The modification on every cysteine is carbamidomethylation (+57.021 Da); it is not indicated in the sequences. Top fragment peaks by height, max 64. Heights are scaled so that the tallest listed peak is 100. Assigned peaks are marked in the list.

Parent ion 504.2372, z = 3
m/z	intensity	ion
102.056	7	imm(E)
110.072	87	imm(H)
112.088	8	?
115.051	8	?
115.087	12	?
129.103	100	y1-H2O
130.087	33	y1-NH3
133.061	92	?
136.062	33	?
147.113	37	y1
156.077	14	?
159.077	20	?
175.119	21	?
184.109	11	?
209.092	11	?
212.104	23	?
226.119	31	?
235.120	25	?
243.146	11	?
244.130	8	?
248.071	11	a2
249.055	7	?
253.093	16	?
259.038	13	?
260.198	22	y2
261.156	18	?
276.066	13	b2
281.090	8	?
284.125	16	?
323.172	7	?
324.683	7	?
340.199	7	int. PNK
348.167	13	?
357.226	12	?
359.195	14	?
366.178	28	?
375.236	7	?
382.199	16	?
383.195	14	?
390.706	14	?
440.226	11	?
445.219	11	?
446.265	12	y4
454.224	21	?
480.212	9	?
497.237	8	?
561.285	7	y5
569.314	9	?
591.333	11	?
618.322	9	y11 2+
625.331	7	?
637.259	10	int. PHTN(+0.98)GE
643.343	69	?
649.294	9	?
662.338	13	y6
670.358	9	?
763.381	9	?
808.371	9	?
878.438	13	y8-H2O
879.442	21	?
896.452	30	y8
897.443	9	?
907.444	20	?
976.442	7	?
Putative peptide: DCPNKPHTN(+0.98)GEIK [98%]
Mods: deamidation on N9 | Formula: C62H99N19O23S | Theoretical neutral mass: 1509.6882 Da | Mass error: +1.0 ppm | Bonds covered: 7 of 12 | Order not fixed by the main ion series: D1-C2, P3-K5, P6-H7, G10-E11

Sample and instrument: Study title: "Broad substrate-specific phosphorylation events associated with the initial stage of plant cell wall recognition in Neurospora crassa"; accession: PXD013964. Species sampled: Neurospora crassa. The protein sample was treated with trypsin for digestion. MS used: Q Exactive.